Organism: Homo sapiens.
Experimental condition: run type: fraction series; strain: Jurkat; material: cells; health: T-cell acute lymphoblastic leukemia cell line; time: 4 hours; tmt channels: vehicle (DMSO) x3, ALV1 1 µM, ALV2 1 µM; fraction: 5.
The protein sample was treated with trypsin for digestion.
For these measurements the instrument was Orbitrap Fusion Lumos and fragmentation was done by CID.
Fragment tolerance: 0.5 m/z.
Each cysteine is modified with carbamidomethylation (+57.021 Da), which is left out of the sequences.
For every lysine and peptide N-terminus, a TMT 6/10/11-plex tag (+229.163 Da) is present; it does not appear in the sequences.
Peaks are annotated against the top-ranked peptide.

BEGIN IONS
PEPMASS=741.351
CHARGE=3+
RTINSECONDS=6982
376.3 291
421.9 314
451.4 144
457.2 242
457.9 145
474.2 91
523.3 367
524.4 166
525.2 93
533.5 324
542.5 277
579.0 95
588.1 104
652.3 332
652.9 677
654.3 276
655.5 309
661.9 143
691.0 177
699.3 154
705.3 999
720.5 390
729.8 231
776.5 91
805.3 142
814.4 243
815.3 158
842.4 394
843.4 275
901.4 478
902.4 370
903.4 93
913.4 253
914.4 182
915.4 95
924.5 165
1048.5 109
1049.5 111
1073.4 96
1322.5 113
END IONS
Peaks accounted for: 376.3 y1; 523.3 y2; 654.3 y3; 814.4 y4; 901.4 y5; 451.4 y5(2+); 1048.5 y6; 655.5 y8(2+); 691.0 y9(2+); 474.2 b2; 842.4 b6; 421.9 b6(2+); 913.4 b7; 457.2 b7(2+); 1073.4 b8; 588.1 b9(2+); 579.0 b9-18(2+); 652.3 b10-18(2+); 524.4 y2 iso1; 815.3 y4 iso1; 843.4 b6 iso1; 914.4 b7 iso1
Interpretation: EDPTAVACTFSCMM[Oxidation]K (confidence 95%)
Elemental formula: C87[13C]8H154N20[15N]2O30S4
Theoretical neutral mass: 2221.0293 Da
Intensity explained: 53%
Backbone bonds with an ion: 10 of 14
Source protein: Coatomer subunit gamma-1 (COPG1, Q9Y678)
Location: 715-729
Species: Homo sapiens
Residues whose order the peaks leave open: E1-D2, P3-V6